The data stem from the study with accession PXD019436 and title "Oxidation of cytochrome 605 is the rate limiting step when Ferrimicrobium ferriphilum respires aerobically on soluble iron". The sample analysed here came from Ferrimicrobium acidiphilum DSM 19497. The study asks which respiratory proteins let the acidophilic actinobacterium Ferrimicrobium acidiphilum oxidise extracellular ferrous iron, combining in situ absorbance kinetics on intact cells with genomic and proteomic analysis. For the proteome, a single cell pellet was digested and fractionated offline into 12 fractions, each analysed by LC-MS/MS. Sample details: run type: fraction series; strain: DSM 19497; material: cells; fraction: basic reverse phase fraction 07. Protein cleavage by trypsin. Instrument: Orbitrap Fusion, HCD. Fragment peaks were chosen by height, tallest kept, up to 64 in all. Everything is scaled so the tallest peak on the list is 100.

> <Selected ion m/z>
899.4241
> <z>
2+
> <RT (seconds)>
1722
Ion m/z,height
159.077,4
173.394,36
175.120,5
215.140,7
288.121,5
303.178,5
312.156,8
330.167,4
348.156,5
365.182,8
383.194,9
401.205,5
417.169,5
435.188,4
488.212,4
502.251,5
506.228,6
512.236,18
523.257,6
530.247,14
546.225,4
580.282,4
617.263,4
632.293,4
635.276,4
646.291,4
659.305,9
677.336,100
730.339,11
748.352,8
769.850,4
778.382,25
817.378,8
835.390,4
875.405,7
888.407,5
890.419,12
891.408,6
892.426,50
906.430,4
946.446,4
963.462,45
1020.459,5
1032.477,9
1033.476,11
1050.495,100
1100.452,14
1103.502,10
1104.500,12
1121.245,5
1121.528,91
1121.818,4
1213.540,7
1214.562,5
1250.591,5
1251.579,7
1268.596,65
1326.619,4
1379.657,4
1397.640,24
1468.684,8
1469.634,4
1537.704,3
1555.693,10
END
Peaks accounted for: y1+ +R (175.120), y2+ +Q (303.178), y4+ +GY (523.257), y5+ +G (580.282), y6+ +P (677.336), y7+ +T (778.382), y8+ +N (892.426), y9+ +A (963.462), y10+ +S (1050.495), y12+ +FA (1268.596), y13+ +E (1397.640), y14+ +A (1468.684), y15+ +S (1555.693), b3+ +Q(+0.98)LS (330.167), b4+ +A (401.205), b5+ +E (530.247), b7+ +FA (748.352), b8+ +S (835.390), b9+ +A (906.430), b10+ +N (1020.459), b11+ +T (1121.528), y4-NH3+ (506.228), y8-NH3+ (875.405), y9-NH3+ (946.446), y10-H2O+ (1032.477), y10-NH3+ (1033.476), y12-H2O+ (1250.591), y12-NH3+ (1251.579), y13-H2O+ (1379.657), y15-H2O+ (1537.704), y15-NH3++ (769.850), b3-H2O+ (312.156), b4-H2O+ (383.194), b5-H2O+ (512.236), b6-H2O+ (659.305), b7-H2O+ (730.339), b8-H2O+ (817.378), b9-H2O+ (888.407), b11-H2O+ (1103.502), b11-NH3+ (1104.500), a2+ (215.140), a5+ (502.251), parent-H2O++ (890.419), internal SA (159.077), internal SAE (288.121), internal AEF (348.156), internal SAEF (435.188)
Assignment: Q(+0.98)LSAEFASANTPGGYQR
Confidence: 0.99
Mods: deamidation on Q1; Calculated mass: 1796.8329 Da; Precursor error: +0.4 ppm; Matched intensity: 86%; Bond coverage: 13 of 16; Organism: Ferrimicrobium acidiphilum; Precursor neutral mass: 1796.834 Da